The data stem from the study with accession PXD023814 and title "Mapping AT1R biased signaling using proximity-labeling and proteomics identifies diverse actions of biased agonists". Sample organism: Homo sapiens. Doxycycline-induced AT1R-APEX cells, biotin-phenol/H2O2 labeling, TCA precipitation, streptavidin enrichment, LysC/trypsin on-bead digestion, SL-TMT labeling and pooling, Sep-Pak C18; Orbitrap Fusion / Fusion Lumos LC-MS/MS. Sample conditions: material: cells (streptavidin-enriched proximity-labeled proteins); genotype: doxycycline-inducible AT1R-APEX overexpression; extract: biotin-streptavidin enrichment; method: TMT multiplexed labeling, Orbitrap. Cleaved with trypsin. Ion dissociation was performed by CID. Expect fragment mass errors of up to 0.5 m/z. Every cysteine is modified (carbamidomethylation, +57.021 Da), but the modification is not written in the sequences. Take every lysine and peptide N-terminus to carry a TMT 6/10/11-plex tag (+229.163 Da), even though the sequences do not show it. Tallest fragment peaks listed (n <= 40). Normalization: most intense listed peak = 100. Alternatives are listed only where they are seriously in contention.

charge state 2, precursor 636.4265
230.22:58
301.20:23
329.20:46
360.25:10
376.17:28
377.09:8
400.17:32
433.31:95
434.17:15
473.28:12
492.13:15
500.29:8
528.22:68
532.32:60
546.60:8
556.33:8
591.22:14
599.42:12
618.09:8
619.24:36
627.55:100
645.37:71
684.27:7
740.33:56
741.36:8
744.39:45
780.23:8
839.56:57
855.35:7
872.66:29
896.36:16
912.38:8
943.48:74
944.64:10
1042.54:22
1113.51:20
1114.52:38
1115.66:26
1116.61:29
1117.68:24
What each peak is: 376.17 [y(1) +K] | 433.31 [y(2) +G] | 532.32 [y(3) +V] | 645.37 [y(4) +L] | 744.39 [y(5) +V] | 872.66 [y(6) +Q] | 943.48 [y(7) +A] | 329.20 [b(1) +V] | 400.17 [b(2) +A] | 528.22 [b(3) +Q] | 740.33 [b(5) +VL] | 839.56 [b(6) +V] | 896.36 [b(7) +G] | 855.35 [y(6)-NH3] | 301.20 [a(1)] | 500.29 [a(3)] | 627.55 [prec-H2O^2+] | 377.09 [y(1) 13C] | 434.17 [y(2) 13C] | 741.36 [b(5) 13C] | 944.64 [y(7) 13C]
Candidate: VAQVLVGK - high
Molecular formula: C53[13C]8H108N12[15N]2O14
Precursor mass error: +0.5 ppm
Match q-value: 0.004
Precursor neutral mass: 1270.838 Da
Cleavage: one end was not made by the enzyme